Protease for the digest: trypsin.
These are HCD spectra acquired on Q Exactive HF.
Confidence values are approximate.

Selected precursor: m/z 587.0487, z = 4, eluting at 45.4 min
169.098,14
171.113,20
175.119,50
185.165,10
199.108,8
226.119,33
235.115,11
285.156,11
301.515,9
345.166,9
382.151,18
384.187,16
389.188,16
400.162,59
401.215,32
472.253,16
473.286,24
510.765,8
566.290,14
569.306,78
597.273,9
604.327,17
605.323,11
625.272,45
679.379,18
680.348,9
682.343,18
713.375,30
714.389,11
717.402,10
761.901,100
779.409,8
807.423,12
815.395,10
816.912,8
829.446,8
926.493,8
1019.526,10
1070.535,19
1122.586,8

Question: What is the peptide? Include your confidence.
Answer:
#1 DFHPQPTPGAARPWAFPAPER (0.99)

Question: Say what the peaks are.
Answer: {"169.098": "internal PA", "171.113": "internal PT-28", "175.119": "y1", "199.108": "internal PT", "226.119": "internal PQ", "285.156": "y5^2", "382.151": "b3-18", "384.187": "y3-17", "400.162": "b3", "401.215": "y3", "472.253": "y4", "569.306": "y5", "625.272": "b5", "713.375": "y13^2", "761.901": "y14^2", "815.395": "b15^2", "1070.535": "y9"}

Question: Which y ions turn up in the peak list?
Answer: y1, y3, y4, y5, y9, y13 and y14.

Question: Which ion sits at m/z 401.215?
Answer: The peak at m/z 401.215 is the ion y3, which here means the last 3 residues (PER), charge 1+.

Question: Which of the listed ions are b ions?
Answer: b3, b5 and b15.